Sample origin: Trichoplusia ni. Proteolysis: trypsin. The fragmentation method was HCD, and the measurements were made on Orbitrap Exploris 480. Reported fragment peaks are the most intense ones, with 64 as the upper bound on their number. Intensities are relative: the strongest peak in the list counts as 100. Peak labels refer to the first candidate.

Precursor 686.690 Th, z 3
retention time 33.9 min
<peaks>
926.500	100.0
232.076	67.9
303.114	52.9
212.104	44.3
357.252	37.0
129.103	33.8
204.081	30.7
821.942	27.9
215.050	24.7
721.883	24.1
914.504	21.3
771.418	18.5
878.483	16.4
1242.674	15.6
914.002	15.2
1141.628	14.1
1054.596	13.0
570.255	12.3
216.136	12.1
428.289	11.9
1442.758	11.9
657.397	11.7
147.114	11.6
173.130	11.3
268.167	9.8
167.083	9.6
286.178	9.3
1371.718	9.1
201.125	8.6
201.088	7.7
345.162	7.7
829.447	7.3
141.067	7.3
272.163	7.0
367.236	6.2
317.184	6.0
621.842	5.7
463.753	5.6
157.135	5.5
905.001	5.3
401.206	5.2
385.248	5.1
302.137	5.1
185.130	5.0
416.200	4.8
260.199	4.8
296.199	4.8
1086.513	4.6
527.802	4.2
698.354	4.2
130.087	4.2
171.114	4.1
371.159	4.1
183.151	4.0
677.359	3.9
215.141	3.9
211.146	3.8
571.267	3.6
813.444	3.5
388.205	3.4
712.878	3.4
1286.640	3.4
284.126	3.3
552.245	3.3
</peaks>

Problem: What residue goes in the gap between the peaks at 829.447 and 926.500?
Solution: The spacing comes out at 97.053. That corresponds to proline (P), residue mass 97.053.

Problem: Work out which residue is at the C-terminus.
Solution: K, that is, lysine.

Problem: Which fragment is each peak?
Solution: [(147.114, "y1+ +K"), (260.199, "y2+ +L"), (357.252, "y3+ +P"), (428.289, "y4+ +A"), (657.397, "y6+ +TQ"), (829.447, "y8+ +GD"), (926.500, "y9+ +P"), (463.753, "y9++"), (1054.596, "y10+ +K"), (527.802, "y10++"), (1141.628, "y11+ +S"), (1242.674, "y12+ +T"), (621.842, "y12++"), (1371.718, "y13+ +E"), (1442.758, "y14+ +A"), (721.883, "y14++"), (771.418, "y15++ +V"), (821.942, "y16++ +T"), (878.483, "y17++ +L"), (914.002, "y18++ +A"), (232.076, "b2+ +AC(+57.02)"), (303.114, "b3+ +A"), (416.200, "b4+ +L"), (1286.640, "b13+"), (129.103, "y1-H2O+"), (130.087, "y1-NH3+"), (677.359, "y13-H2O++"), (712.878, "y14-H2O++"), (905.001, "y18-H2O++"), (204.081, "a2+"), (388.205, "a4+"), (157.135, "internal AL-CO"), (171.114, "internal VA"), (173.130, "internal TV-CO"), (183.151, "internal PL-CO"), (185.130, "internal AL"), (201.088, "internal AE"), (201.125, "internal TV"), (211.146, "internal PL"), (215.141, "internal LT"), (216.136, "internal SK"), (268.167, "internal ALT-H2O"), (272.163, "internal TVA"), (284.126, "internal AET-H2O"), (286.178, "internal ALT"), (302.137, "internal AET"), (317.184, "internal TSK"), (345.162, "internal C(+57.02)AL"), (371.159, "internal PGDT"), (385.248, "internal ALTV"), (401.206, "internal TVAE"), (570.255, "internal PGDTQA"), (914.504, "y18++ M+1")]

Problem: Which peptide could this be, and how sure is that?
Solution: AC(+57.02)ALTVAETSKPGDTQAPLK
Estimated confidence: very strong, 99%

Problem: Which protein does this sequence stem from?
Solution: Succinate dehydrogenase [ubiquinone] flavoprotein subunit, mitochondrial (LOC113493067, A0A7E5VEH7), residues 458 to 477.

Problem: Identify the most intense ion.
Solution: The peak at m/z 926.500 comes from y9+, that is, the last 9 residues (PGDTQAPLK), charge 1+.

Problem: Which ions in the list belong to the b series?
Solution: b2, b3, b4 and b13.

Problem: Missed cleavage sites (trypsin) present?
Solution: None.